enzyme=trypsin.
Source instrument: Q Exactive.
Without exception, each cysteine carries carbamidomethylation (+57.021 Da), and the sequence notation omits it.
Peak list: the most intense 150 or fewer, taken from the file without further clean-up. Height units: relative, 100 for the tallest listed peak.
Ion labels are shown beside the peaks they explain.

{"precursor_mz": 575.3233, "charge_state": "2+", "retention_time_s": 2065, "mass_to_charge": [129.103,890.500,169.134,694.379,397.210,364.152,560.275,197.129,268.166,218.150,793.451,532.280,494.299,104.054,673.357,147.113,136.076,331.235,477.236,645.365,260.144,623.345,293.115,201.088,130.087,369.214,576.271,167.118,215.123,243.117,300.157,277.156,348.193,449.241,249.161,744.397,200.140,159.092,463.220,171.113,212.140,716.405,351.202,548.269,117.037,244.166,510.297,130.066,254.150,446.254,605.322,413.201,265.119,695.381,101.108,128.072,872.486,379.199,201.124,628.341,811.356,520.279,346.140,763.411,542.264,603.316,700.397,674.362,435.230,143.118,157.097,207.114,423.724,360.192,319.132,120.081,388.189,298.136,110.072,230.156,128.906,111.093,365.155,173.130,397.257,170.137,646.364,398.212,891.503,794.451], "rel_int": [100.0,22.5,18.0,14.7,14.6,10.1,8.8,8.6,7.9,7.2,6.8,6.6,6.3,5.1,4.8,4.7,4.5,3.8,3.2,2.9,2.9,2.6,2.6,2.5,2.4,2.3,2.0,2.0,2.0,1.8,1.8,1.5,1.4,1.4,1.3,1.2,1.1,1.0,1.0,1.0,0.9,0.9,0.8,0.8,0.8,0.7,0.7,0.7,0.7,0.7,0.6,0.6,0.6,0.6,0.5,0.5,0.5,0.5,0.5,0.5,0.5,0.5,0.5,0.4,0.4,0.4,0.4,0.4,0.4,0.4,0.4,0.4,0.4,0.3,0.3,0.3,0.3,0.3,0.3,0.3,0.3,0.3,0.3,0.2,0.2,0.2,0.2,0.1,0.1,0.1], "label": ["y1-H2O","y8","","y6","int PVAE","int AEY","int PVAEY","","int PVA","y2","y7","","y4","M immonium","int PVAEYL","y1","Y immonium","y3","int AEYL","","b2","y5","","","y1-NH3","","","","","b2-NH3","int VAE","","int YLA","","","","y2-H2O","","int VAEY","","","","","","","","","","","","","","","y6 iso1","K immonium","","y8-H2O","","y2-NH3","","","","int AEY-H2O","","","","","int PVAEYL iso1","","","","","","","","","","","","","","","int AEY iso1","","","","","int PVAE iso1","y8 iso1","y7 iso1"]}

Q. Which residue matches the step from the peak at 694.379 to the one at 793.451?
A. It works out to 99.072, which fits valine (V) (residue mass 99.068).

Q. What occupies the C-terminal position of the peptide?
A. That is lysine (K).

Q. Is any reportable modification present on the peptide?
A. Modifications to report: none.

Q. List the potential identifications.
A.
* MKPVAEYLAK [high, 99%]

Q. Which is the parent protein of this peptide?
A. Phosphoglycerate kinase (pgk, A0A0B7GTT2, Treponema phagedenis), residues 93 to 102.

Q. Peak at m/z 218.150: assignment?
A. Ion: y2. m/z: 218.150. Corresponds to the last 2 residues (AK), charge 1+.

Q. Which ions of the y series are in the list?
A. y1, y2, y3, y4, y5, y6, y7 and y8.